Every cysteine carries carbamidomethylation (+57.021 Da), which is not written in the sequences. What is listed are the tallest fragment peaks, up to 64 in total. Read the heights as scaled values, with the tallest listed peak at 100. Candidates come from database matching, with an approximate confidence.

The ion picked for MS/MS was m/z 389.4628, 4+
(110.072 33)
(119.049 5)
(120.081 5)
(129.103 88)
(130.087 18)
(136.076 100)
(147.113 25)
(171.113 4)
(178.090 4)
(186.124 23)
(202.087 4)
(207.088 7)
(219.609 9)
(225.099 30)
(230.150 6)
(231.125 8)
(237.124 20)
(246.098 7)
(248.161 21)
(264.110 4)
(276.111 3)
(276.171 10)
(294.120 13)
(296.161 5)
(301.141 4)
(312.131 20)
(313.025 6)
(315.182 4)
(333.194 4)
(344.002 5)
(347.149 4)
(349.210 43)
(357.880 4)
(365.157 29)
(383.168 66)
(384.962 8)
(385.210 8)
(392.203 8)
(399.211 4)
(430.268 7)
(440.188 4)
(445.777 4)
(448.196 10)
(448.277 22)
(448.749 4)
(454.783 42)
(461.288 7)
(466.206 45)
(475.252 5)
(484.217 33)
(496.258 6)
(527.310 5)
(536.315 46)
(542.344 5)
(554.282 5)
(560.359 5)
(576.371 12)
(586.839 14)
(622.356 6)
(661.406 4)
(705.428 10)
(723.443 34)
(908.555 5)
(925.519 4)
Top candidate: HSSATYGKFKVTTK [99%]
Modified residues: none
Formula: C70H111N19O21
Theoretical neutral mass: 1553.8202 Da
Share of listed intensity explained: 85%
Identified fragments: Imm-H = 110.072, Imm-F = 120.081, y1-H2O = 129.103, y1-NH3 = 130.087, Imm-Y = 136.076, y1 = 147.113, int. GK = 186.124, b2-H2O = 207.088, b2 = 225.099, y2-H2O = 230.150, y2 = 248.161, int. KF = 276.171, b3-H2O = 294.120, b3 = 312.131, int. GKF = 333.194, y3 = 349.210, y9 3+ = 357.880, b4-H2O = 365.157, b4 = 383.168, parent-H2O 4+ = 384.962, parent-NH3 4+ = 385.210, y4-H2O = 430.268, y8-H2O 2+ = 445.777, y4 = 448.277, y8 2+ = 454.783, int. GKFK = 461.288, b5-H2O = 466.206, b5 = 484.217, int. YGKF = 496.258, y9-H2O 2+ = 527.310, y9 2+ = 536.315, b10 2+ = 554.282, y5 = 576.371, y10 2+ = 586.839, y11 2+ = 622.356, y6-H2O = 705.428, y6 = 723.443, y8 = 908.555

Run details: The sample comes from Homo sapiens. Peptides were generated by digestion with trypsin. Acquired with HCD fragmentation.